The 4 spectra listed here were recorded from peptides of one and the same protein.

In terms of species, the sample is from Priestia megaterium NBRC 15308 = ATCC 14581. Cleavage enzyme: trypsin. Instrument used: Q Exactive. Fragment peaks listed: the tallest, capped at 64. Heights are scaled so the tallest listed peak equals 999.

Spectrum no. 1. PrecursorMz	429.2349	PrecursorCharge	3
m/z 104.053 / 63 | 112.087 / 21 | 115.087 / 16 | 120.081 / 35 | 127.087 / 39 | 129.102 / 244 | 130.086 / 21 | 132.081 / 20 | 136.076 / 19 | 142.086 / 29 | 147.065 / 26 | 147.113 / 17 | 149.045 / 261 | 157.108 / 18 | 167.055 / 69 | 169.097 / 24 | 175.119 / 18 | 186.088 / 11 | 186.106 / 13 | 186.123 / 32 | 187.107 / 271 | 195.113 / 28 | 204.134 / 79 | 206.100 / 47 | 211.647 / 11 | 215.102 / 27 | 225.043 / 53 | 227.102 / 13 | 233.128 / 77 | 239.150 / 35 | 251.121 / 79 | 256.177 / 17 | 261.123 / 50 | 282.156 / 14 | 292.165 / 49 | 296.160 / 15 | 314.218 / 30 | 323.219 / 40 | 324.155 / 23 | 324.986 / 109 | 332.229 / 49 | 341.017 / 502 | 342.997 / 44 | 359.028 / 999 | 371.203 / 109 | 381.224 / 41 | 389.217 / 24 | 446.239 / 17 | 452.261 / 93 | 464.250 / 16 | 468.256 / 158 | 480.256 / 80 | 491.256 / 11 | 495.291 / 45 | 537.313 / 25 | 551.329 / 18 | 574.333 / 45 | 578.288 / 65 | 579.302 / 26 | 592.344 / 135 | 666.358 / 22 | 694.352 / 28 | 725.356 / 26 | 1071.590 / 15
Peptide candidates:
#1 DVRPPEPYKGK, probability 0.99
Peak annotations: 187.107 -> a2, 129.102 -> y1-H2O, 468.256 -> b4, 592.344 -> y5, 371.203 -> b3, 480.256 -> internal RPPE, 204.134 -> y2, 332.229 -> y3, 495.291 -> y4, 186.123 -> y2-H2O, 314.218 -> y3-H2O, 694.352 -> b6, 215.102 -> b2, 389.217 -> internal PYK, 324.155 -> internal PPE, 666.358 -> a6, 112.087 -> imm. R-NH3, 130.086 -> y1-NH3, 136.076 -> imm. Y, 147.113 -> y1, 446.239 -> internal PYKG, 1071.590 -> y9, 186.106 -> b3^2

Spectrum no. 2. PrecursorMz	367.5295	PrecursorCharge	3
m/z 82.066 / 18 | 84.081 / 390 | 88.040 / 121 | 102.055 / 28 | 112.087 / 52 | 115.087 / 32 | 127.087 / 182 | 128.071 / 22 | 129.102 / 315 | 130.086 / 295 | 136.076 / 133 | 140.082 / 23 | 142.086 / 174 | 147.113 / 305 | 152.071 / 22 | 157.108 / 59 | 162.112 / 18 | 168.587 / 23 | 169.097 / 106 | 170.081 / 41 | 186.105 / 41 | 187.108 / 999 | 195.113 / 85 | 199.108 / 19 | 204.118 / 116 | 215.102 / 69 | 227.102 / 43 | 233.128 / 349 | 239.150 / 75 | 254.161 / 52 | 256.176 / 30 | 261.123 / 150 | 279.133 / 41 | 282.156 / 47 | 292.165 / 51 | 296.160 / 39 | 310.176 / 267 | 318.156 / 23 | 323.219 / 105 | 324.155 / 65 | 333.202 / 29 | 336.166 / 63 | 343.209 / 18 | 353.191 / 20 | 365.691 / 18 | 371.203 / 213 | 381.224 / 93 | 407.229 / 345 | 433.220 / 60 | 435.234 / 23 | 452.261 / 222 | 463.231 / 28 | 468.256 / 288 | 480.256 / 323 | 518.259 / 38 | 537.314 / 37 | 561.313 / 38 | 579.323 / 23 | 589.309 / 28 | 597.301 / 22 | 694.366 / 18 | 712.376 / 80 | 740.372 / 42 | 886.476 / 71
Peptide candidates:
#1 DVRPPEPYK, probability 0.99
Peak annotations: 187.108 -> a2, 84.081 -> imm. K-NH3, 233.128 -> internal PY-CO, 407.229 -> y3, 480.256 -> internal RPPE, 129.102 -> y1-H2O, 147.113 -> y1, 130.086 -> y1-NH3, 468.256 -> b4, 310.176 -> y2, 371.203 -> b3, 261.123 -> internal PY, 136.076 -> imm. Y, 88.040 -> a1, 204.118 -> y3^2, 195.113 -> internal PP, 886.476 -> y7, 215.102 -> b2, 324.155 -> internal PPE, 112.087 -> imm. R-NH3, 254.161 -> internal RP, 292.165 -> y2-H2O, 227.102 -> internal PE, 186.105 -> b3^2, 518.259 -> y4-H2O, 256.176 -> internal VR, 102.055 -> imm. E, 353.191 -> b3-H2O, 199.108 -> internal PE-CO, 343.209 -> a3, 365.691 -> y6^2

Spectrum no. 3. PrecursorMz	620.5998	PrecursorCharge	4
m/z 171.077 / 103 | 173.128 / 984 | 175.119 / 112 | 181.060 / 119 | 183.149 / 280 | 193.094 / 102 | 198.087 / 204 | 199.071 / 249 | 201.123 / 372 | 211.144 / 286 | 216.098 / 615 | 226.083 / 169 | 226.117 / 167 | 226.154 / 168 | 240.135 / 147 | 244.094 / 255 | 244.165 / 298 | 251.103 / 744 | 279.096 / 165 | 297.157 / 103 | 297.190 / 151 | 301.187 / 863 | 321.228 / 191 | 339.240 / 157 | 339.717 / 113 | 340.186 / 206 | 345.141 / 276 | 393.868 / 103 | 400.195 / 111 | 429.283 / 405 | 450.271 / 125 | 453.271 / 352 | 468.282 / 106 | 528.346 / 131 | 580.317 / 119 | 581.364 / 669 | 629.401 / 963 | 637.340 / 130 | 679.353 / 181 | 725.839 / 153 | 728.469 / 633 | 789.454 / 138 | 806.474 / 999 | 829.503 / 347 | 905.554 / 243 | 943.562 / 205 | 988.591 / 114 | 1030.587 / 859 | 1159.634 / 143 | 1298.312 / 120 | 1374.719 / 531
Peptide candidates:
#1 KPLELPAGVTVTNESNTVTVKGPK, probability 0.99
Peak annotations: 806.474 -> b8, 173.128 -> internal VT-CO, 629.401 -> y6, 301.187 -> y3, 1030.587 -> y10, 581.364 -> b5, 728.469 -> y7, 216.098 -> internal TN, 1374.719 -> y13, 429.283 -> y4, 201.123 -> internal VT, 453.271 -> b9^2, 829.503 -> y8, 244.165 -> y2, 211.144 -> internal PL, 183.149 -> internal PL-CO, 345.141 -> internal TNE, 244.094 -> internal NE, 905.554 -> b9, 340.186 -> internal PLE, 943.562 -> y9, 198.087 -> internal TN-H2O, 321.228 -> b3-H2O, 679.353 -> y13-NH3^2, 226.083 -> internal NE-H2O, 226.154 -> b2, 226.117 -> internal PAG, 339.240 -> b3, 1159.634 -> y11, 789.454 -> b8-NH3, 528.346 -> y5, 637.340 -> y12^2, 450.271 -> b4-H2O, 580.317 -> y11^2, 988.591 -> b10-H2O, 339.717 -> b6^2, 468.282 -> b4

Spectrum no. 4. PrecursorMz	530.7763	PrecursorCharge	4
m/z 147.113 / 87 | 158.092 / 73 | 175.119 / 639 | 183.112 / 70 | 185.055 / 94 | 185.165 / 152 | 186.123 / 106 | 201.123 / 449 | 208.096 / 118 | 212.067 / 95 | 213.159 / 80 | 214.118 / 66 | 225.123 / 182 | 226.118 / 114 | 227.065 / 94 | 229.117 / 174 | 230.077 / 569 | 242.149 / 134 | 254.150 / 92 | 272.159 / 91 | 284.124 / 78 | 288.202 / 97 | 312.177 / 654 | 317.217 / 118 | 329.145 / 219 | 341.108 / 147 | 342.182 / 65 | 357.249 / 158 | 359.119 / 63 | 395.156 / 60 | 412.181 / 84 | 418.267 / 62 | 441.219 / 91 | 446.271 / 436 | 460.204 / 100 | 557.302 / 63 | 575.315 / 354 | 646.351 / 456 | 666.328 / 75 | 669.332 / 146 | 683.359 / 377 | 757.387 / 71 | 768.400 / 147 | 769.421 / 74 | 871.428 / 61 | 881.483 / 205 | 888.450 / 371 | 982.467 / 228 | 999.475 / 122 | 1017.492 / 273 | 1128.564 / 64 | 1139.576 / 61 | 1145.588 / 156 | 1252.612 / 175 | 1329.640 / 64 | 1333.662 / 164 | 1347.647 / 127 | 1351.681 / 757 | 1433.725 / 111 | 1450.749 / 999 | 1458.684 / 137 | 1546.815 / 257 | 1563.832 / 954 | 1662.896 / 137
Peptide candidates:
#1 VEDNVLVVNRPSDNKEHR, probability 0.99
Peak annotations: 1450.749 -> y12, 1563.832 -> y13, 1351.681 -> y11, 312.177 -> y2, 175.119 -> y1, 230.077 -> internal DN, 201.123 -> a2, 683.359 -> y5, 1546.815 -> y13-NH3, 982.467 -> y8, 329.145 -> internal DNV, 1252.612 -> y10, 229.117 -> b2, 1333.662 -> y11-H2O, 185.165 -> internal VL-CO, 341.108 -> internal EDN-H2O, 1662.896 -> y14, 1433.725 -> y12-NH3, 186.123 -> internal NV-CO, 441.219 -> y3, 213.159 -> internal VL, 666.328 -> y5-NH3, 158.092 -> y1-NH3, 214.118 -> internal NV, 342.182 -> y5^2, 359.119 -> internal EDN
Likely interfering peptide: LQSDKENQAESALR [z=3] - 242.149 -> b2, 288.202 -> y2, 446.271 -> y4, 575.315 -> y5, 646.351 -> y6, 888.450 -> y8, 1017.492 -> y9, 1145.588 -> y10, 1347.647 -> y12

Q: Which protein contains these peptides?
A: Large ribosomal subunit protein uL6 (rplF, A0A0B6ALR2).

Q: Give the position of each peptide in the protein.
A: KPLELPAGVTVTNESNTVTVKGPK (7-30), VEDNVLVVNRPSDNKEHR (45-62), DVRPPEPYK (150-158), DVRPPEPYKGK (150-160).

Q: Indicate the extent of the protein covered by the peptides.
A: Of 179 residues, they cover 53 (30%).